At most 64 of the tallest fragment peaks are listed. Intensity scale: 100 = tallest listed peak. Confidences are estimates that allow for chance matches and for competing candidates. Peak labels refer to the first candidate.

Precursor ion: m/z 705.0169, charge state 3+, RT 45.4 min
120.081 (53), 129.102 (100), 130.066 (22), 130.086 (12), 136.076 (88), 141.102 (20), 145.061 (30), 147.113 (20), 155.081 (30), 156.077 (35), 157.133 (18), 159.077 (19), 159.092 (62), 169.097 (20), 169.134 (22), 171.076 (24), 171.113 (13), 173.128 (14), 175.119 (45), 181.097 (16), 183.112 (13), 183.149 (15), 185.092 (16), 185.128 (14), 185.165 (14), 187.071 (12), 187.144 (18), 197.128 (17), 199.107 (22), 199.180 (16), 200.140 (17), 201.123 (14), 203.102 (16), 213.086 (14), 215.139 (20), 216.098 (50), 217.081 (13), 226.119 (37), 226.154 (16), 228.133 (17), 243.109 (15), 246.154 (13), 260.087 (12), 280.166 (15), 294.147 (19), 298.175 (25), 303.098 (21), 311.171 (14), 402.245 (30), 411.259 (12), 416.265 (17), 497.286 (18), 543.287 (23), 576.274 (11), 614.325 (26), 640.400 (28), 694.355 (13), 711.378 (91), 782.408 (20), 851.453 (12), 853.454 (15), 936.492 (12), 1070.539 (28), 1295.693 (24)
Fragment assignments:
  175.119 y1 +R
  246.154 y2 +A
  497.286 y5 +GPP
  243.109 b2 +NQ
  136.076 Imm-Y
Top hit: NQALEQNLVYDEAQGPPAR
Chance of being right: 0.25
Alternatives: NQALEQNIVYDEAQGPPAR (confidence 0.25)
Neutral mass: 2112.029 Da

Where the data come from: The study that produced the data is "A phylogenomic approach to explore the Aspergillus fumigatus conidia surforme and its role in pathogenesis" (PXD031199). Experimental condition: material: conidial surface peptides (trypsin shaving); medium: potato dextrose agar. Digestion of the proteins employed trypsin. MS/MS acquired on Q Exactive HF.